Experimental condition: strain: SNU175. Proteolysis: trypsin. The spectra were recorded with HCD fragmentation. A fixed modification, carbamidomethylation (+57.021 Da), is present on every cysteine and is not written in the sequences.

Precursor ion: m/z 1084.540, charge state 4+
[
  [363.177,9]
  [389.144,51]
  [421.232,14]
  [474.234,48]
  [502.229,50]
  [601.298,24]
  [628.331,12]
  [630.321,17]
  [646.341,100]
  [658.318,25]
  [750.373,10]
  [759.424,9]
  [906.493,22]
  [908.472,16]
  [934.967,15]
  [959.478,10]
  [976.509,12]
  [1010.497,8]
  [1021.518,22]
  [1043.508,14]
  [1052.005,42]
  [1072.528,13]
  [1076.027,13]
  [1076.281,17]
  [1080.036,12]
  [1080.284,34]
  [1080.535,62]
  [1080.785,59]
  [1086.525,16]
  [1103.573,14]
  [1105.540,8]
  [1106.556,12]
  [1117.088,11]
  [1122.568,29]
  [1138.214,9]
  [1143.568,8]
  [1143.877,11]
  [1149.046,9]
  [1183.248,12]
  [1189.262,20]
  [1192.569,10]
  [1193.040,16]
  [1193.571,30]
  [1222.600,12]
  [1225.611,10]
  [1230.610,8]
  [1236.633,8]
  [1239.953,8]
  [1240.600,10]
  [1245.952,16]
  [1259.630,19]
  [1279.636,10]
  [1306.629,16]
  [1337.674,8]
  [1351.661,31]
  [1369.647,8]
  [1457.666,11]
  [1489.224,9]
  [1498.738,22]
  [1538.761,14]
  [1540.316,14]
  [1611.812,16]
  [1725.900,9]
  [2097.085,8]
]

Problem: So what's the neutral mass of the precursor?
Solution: With 1.00728 as the proton mass, (m/z − 1.00728) × 4 = 4334.131 Da.

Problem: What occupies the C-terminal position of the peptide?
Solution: Lysine (K)

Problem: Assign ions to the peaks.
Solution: 421.232 is y(3) +HHK, 646.341 is y(5) +PQ, 759.424 is y(6) +I, 906.493 is y(7) +F, 1021.518 is y(8) +D, 1122.568 is y(9) +T, 1259.630 is y(10) +H, 630.321 is y(10)²⁺, 1052.005 is y(18)²⁺, 1149.046 is y(20)²⁺ +GH, 1192.569 is y(21)²⁺ +S, 389.144 is b(3) +[Gln->pyro-Glu]-QYN, 502.229 is b(4) +I, 601.298 is b(5) +V, 658.318 is b(6) +G, 908.472 is b(8) +LH, 1236.633 is b(11) +TNI, 1351.661 is b(12) +D, 1498.738 is b(13) +F, 1611.812 is b(14) +L, 976.509 is b(17)²⁺ +LNL, 1117.088 is b(20)²⁺ +SGH, 1489.224 is b(27)²⁺, 1538.761 is b(28)²⁺ +V, 1105.540 is b(30)³⁺ +HT, 1143.877 is b(31)³⁺ +D, 1230.610 is b(33)³⁺ +FI, 1043.508 is y(18)-NH3²⁺, 1240.600 is y(22)-NH3²⁺, 474.234 is a(4), 1080.036 is p-H2O⁴⁺, 1080.284 is p-NH3⁴⁺, 363.177 is internal-PQH, 1080.535 is p-NH3⁴⁺ M+1, 1080.785 is p-NH3⁴⁺ M+2

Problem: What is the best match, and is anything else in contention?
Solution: [Gln->pyro-Glu]-QYNIVGLHTNIDFLLNLSGHPEFEAGNVHTDFIPQHHK, probability 99%

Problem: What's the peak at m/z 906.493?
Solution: It is y(7) at m/z 906.493: the last 7 residues (FIPQHHK), charge 1+.

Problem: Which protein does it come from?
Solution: Methylcrotonoyl-CoA carboxylase subunit alpha, mitochondrial (MCCC1, Q96RQ3), residues 457 to 494.

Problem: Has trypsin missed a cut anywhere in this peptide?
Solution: Missed sites: 0.